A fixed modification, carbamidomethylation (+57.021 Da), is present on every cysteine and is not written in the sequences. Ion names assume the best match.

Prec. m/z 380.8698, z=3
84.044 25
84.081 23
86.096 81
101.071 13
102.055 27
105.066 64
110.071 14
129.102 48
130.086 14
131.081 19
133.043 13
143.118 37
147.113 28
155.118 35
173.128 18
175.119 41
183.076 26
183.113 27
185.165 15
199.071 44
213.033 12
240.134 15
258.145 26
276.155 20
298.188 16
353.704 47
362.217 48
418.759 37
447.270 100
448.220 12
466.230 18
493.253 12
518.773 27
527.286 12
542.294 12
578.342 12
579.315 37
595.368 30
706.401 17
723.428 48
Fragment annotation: [(84.081, "imm K-NH3"), (86.096, "imm L/I"), (129.102, "y1-H2O"), (130.086, "y1-NH3"), (147.113, "y1"), (448.220, "y4-H2O"), (466.230, "y4"), (493.253, "y8^2"), (579.315, "y5")]
Leading candidate: [Acetyl]-IDYKLFN[Deamidated]GK [0.99]
Modifications: acetylation on the N-terminus and deamidation on N7; Molecular formula: C54H81N11O16; Precursor error: +1.1 ppm; Bonds covered: 4 of 8

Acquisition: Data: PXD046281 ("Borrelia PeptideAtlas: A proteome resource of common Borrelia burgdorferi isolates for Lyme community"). The biological source of the sample is Borreliella burgdorferi.